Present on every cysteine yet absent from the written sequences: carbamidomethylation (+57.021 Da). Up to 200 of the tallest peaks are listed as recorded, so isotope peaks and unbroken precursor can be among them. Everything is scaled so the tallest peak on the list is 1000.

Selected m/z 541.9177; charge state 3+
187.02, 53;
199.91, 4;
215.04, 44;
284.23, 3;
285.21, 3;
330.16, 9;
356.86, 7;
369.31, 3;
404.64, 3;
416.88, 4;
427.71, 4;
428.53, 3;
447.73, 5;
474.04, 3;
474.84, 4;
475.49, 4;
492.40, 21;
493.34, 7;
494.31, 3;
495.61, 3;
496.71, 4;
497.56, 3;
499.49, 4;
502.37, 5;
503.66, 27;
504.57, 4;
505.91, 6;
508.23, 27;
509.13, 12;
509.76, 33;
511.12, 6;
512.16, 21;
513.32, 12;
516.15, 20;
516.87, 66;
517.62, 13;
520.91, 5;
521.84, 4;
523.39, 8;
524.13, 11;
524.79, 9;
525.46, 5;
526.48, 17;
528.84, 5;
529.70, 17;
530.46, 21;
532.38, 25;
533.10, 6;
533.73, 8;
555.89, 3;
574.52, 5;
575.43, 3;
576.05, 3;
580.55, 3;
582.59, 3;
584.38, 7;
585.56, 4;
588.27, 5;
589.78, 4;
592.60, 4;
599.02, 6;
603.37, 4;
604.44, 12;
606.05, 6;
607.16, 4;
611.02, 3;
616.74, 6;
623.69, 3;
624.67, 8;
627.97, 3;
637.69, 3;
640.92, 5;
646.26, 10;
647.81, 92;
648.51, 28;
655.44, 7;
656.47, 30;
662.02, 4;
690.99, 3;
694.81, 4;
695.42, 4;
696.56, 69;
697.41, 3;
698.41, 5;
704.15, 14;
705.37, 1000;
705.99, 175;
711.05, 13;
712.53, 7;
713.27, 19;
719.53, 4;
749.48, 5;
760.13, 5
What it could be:
#1 DVDSRPEIQRLDT(ph) (85%)
#2 DVDS(ph)RPEIQRLDT (15%)
The peaks do not settle the modification site.
PTMs: phosphorylation on T13 | Calculated mass: 1622.7301 Da | Error: +0.7 ppm | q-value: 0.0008 | Protein match: CKLF-like MARVEL transmembrane domain-containing protein 4 (Cmtm4, Q8CJ61) | Protein positions: 196-208 | Species: Mus musculus | Observed mass: 1622.731 Da
Fragment matches for the first candidate: 187.02 is a2; 215.04 is b2; 503.66 is y12^3; 647.81 is y10^2; 656.47 is y11-H3PO4^2; 696.56 is y11-H2O^2; 705.37 is y11^2

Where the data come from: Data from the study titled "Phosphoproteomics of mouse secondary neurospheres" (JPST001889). Sample species: Mus musculus. Experimental condition: material: secondary neurospheres (neural stem cells). Cleaved with trypsin. Data were collected on LTQ Orbitrap. Fragments were measured at unit resolution, so match them within 0.5 m/z.